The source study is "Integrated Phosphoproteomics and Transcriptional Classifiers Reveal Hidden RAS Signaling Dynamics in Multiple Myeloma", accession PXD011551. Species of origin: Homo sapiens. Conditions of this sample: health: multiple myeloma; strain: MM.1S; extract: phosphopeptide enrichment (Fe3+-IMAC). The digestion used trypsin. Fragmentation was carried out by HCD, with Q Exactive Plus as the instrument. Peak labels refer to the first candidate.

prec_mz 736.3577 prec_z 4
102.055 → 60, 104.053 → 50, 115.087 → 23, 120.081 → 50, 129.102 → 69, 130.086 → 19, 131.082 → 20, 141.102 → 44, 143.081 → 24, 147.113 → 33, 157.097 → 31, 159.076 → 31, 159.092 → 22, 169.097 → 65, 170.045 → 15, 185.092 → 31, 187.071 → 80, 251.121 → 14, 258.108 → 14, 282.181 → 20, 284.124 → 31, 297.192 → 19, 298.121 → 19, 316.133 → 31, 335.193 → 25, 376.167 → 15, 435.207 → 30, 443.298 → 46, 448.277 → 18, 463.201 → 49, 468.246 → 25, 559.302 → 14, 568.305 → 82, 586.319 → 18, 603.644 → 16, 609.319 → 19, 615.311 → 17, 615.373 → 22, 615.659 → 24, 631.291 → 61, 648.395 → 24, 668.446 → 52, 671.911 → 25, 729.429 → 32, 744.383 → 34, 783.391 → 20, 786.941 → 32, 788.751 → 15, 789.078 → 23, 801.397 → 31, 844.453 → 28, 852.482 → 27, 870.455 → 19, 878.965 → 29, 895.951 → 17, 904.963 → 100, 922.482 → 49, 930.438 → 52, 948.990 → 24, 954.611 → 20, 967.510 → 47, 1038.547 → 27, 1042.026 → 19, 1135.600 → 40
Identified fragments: Imm-E 102.055 | Imm-M 104.053 | Imm-F 120.081 | y1-H2O 129.102 | y1-NH3 130.086 | int AS-CO 131.082 | int PA-CO 141.102 | y1 147.113 | a2 157.097 | int AS 159.076 | int PA 169.097 | b2 185.092 | int GE 187.071 | int GEA 258.108 | int PAL 282.181 | int AKP 297.192 | b3-H2O 298.121 | b3 316.133 | int PMF 376.167 | a4 435.207 | y4 443.298 | y12+++ 448.277 | b4 463.201 | int PALGE 468.246 | y11++ 615.373 | b6 631.291 | y6 668.446 | y12++ 671.911 | y13++ 729.429 | b7 744.383 | b8-H2O 783.391 | y14++ 786.941 | b8 801.397 | y15++ 844.453 | y16-H3PO4++ 878.965 | y17-H3PO4++ 922.482 | b9 930.438 | y9 954.611
Top hit: SPMFPALGEASS(ph)DDDLFQSAKPKPAKK
Certainty: 0.85
Runners-up: SPMFPALGEAS(ph)SDDDLFQSAKPKPAKK, probability 0.15
Elemental formula: C127H201N32O44PS
Calculated mass: 2941.3933 Da
Error: +2.9 ppm
Intensity explained: 65%
Bonds covered: 16 of 26
Neutral mass: 2941.402 Da
Order not shown by the fragments: S1-P2, P5-A6, A10-S12, F17-Q18, S19-K21, P22-K23, P24-K26